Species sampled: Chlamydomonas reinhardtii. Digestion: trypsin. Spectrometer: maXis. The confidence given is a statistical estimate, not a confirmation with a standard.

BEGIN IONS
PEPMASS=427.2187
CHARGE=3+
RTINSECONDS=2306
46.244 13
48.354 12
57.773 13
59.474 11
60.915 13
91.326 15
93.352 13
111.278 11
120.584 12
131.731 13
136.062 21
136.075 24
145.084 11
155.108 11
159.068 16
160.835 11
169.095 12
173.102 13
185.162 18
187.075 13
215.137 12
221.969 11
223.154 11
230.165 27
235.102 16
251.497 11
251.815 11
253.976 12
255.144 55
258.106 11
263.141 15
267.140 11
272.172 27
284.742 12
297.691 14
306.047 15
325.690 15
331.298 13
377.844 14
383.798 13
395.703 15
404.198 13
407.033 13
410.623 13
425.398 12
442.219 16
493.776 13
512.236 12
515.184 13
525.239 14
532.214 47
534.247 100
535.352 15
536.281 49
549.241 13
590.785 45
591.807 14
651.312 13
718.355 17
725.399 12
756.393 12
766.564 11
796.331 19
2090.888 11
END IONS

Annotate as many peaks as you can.
272.172 y_2, 536.281 y_4, 651.312 y_5, 534.247 y_8^2+, 590.785 y_9^2+, 255.144 y_2-NH3, 395.703 y_6-NH3^2+, 525.239 y_8-H2O^2+, 185.162 a_2, 532.214 int MERD, 136.075 imm Y

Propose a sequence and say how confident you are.
VIMERDTYPR
Conf.: very high, 98%
Competing matches: none

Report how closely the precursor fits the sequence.
Computed m/z 427.2203, giving -3.7 ppm error.